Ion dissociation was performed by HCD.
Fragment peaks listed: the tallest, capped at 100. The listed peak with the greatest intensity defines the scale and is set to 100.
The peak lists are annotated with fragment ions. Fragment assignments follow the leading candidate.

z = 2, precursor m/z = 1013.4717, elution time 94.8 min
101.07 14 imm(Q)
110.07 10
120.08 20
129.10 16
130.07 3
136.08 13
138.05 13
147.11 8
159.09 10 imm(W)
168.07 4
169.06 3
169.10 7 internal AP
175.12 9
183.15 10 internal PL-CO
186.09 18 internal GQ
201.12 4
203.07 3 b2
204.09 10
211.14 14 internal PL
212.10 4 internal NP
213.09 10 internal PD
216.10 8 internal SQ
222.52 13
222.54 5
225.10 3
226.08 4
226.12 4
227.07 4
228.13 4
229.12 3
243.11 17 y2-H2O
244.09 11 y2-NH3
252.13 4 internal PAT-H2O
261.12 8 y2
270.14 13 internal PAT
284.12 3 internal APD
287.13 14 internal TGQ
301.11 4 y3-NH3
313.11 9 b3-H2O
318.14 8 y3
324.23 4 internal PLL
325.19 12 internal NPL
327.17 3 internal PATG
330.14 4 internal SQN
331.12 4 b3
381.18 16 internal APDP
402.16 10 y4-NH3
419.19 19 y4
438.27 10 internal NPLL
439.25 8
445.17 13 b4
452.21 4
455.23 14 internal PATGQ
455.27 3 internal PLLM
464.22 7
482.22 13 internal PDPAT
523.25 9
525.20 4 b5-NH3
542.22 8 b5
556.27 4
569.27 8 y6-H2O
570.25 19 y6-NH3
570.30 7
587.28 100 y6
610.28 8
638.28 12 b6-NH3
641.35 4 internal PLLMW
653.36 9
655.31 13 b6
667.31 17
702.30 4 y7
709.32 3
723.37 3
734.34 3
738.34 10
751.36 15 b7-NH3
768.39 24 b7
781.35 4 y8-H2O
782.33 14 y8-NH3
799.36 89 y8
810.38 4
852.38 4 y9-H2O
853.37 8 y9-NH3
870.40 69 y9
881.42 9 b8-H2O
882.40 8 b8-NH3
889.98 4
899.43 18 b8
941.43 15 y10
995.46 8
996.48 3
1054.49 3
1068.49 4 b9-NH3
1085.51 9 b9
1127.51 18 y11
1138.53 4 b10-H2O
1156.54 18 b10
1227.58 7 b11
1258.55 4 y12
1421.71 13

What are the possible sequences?
DSQNPLLMWAAPDPATGQN (prob. 99%)